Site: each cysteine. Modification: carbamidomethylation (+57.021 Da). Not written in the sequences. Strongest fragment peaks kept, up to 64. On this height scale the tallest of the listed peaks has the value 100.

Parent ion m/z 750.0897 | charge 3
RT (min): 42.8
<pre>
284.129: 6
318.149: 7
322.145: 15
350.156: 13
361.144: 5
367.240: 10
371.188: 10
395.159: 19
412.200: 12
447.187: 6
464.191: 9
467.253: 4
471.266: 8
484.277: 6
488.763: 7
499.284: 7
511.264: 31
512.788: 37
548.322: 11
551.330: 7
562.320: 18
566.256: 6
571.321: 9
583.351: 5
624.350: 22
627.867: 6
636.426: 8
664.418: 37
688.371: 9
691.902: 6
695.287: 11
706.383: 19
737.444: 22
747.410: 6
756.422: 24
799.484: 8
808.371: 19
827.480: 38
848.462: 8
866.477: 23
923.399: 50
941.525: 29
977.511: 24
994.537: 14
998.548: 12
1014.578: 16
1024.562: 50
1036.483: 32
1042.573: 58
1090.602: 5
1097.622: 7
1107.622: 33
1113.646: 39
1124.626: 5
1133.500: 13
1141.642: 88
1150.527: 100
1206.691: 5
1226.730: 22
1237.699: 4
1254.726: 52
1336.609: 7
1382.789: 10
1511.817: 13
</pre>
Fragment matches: {"y3 +QQH": 412.200, "y4 +V": 511.264, "y5 +I": 624.350, "y7 +EL": 866.477, "y8 +Q": 994.537, "y9 +L": 1107.622, "y10 +V": 1206.691, "b5": 551.330, "b6 +I": 664.418, "b7 +Y": 827.480, "b8 +N": 941.525, "b8++": 471.266, "b9 +T": 1042.573, "b10 +V": 1141.642, "b10++": 571.321, "b11 +L": 1254.726, "b11++": 627.867, "b12 +Q": 1382.789, "b12++": 691.902, "b13 +E": 1511.817, "b13++": 756.422, "y7-H2O": 848.462, "y8-NH3": 977.511, "y8-H2O++": 488.763, "y9-NH3": 1090.602, "b9-H2O": 1024.562, "b9-H2O++": 512.788, "b10-NH3": 1124.626, "b10-H2O++": 562.320, "b11-NH3": 1237.699, "b13-H2O++": 747.410, "a6": 636.426, "a7": 799.484, "a9": 1014.578, "a10": 1113.646, "a11": 1226.730, "internal LQEL": 484.277}
Sequences that fit:
1) RPIPSIYNTVLQELIVQQH [very strong]
PTMs: none
Calculated monoisotopic mass: 2247.2376 Da
Share of listed intensity explained: 65%
Backbone bonds with an ion: 12 of 18
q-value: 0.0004
Stretches of unproven order: R1-S5, Q17-H19

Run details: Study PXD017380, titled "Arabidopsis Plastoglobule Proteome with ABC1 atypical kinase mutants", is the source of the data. The sample is from Arabidopsis thaliana. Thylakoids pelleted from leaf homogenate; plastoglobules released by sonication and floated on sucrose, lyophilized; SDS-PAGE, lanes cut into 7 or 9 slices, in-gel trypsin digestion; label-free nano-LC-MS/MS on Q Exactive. Sample details: strain: Col-0; time: 2.5 weeks growth; medium: soil, 16 hour photoperiod. Peptides were generated by digestion with trypsin. Acquisition instrument: Q Exactive.